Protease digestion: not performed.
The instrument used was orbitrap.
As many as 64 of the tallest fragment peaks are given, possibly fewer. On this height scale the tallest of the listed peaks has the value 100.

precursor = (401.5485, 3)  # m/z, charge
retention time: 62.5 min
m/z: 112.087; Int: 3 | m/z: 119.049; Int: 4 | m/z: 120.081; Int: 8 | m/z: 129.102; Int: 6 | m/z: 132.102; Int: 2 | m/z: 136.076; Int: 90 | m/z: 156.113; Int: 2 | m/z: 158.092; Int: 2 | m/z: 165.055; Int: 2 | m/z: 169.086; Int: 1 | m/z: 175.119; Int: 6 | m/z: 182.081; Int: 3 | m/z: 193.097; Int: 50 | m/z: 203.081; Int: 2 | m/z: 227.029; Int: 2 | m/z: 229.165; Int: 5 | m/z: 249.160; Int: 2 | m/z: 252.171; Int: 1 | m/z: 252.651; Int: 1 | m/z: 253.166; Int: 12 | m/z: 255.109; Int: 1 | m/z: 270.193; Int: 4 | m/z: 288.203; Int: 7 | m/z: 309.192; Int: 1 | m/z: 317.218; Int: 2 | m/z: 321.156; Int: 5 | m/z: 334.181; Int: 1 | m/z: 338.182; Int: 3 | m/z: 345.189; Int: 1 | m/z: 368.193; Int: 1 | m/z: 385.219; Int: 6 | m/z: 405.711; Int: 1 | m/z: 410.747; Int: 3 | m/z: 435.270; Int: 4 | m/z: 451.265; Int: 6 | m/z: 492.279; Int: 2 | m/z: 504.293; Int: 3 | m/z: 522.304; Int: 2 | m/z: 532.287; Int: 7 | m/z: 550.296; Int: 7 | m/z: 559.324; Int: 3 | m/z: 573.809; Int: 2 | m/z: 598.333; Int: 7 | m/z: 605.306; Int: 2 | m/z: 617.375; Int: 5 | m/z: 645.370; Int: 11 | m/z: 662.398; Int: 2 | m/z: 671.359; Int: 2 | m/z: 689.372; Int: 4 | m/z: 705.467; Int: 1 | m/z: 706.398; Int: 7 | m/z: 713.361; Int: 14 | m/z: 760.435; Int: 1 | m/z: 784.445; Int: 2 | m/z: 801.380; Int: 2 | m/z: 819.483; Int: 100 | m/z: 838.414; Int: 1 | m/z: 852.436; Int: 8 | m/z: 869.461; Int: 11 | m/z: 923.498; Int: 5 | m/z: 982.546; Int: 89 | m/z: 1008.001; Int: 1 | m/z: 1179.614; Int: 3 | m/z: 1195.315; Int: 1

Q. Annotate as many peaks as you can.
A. y1 +Y at 182.081, y2 +R at 338.182, y3 +L at 451.265, y4 +F at 598.333, y5 +D at 713.361, y6 +R at 869.461, y7 +L at 982.546, b5 at 605.306, y2-NH3 at 321.156, y6-NH3 at 852.436, b2-H2O at 203.081, a2 at 193.097, int. LR at 270.193, int. LRD at 385.219, int. LRDF at 532.287, imm. R-NH3 at 112.087, imm. F at 120.081, imm. Y at 136.076

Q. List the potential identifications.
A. GYLRDFLRY
Estimated confidence: 99%

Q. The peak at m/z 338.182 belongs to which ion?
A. The m/z 338.182 peak is y2, meaning the last 2 residues (RY), charge 1+.